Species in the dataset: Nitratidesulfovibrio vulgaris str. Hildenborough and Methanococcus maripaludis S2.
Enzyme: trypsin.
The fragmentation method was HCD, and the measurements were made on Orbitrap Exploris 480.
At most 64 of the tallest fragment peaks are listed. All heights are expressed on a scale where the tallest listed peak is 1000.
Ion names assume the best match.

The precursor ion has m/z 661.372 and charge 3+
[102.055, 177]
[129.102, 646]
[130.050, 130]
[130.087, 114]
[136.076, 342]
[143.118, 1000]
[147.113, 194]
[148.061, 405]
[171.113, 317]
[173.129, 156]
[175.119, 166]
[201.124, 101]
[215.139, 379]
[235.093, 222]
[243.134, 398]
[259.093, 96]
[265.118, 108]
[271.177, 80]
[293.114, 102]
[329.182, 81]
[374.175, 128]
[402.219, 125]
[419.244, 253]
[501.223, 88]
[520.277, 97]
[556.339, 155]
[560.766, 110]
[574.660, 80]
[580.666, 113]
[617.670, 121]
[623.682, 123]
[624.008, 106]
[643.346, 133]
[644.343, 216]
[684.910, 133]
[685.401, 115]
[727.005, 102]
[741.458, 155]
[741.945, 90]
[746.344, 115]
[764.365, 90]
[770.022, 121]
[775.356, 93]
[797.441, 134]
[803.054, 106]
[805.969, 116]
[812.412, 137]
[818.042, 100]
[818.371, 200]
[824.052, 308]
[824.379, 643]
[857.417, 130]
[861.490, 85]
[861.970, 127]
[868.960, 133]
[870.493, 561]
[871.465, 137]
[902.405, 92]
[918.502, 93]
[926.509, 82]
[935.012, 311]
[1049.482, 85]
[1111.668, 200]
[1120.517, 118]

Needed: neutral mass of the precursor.
Neutral mass: 1981.094 Da; formula: (m/z − 1.00728) × 3.

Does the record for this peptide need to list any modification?
No modification to report.

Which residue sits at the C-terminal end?
K = lysine.

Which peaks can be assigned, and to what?
102.055 -> imm. E, 129.102 -> y1-H2O, 130.087 -> y1-NH3, 136.076 -> imm. Y, 147.113 -> y1, 215.139 -> a2, 243.134 -> b2, 501.223 -> b4, 556.339 -> y9++, 580.666 -> y14+++, 623.682 -> y15+++, 684.910 -> y11++, 741.458 -> y12++, 805.969 -> y13++, 861.490 -> y14-H2O++, 861.970 -> y14-NH3++, 868.960 -> b14++, 870.493 -> y14++, 918.502 -> b15++, 926.509 -> y15-NH3++, 935.012 -> y15++, 1111.668 -> y9

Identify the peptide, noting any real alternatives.
IEEELKEPQKHYVLVK, probability 99%